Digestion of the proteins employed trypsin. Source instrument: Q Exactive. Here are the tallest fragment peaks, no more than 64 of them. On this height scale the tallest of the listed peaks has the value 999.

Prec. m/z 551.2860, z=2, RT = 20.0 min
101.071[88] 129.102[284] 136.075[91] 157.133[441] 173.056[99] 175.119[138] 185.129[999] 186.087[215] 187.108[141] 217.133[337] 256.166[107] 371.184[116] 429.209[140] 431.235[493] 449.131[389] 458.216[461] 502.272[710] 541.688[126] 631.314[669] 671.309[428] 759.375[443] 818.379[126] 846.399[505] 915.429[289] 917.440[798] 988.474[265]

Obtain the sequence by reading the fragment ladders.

The precursor ion at m/z 551.2860 carries charge 2+, so its neutral mass is 1100.557 Da.

y ladder from the C-terminus, baseline water + proton = 19.018:
y1 175.119: +156.101 = R
y? 431.235: +256.116 = a gap consistent with Q + Q
y? 502.272: +71.037 = A
y? 631.314: +129.042 = E
y? 759.375: +128.061 = Q
y? 846.399: +87.024 = S
y? 917.440: +71.041 = A
y? 988.474: +71.034 = A
Taking the last y ion from MH+ leaves 113.09 = L/I

Reading the b ions from the N-terminus, with a proton (1.007) as the start:
b2 185.129: +184.122 = possibly A + L/I (order not shown)
b3 256.166: +71.037 = A

Together the steps give LAASQEA<256.116>R, with each open stretch written as its mass. Leu and Ile weigh the same, so both are written L.

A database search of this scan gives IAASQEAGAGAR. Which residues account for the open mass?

256.116 Da is GAGA, whose residues add up to 256.117.
Total: 1100.557 Da calculated, 1100.557 Da from the precursor.

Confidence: 0.99
Explained peaks: immonium Q (101.071); a2 (157.133); y1 (175.119); b2 (185.129); int. GAG (186.087); b3 (256.166); y8-18^2+ (371.184); y5 (431.235); y6 (502.272); y7 (631.314); y8 (759.375); y9 (846.399); y10 (917.440); y11 (988.474)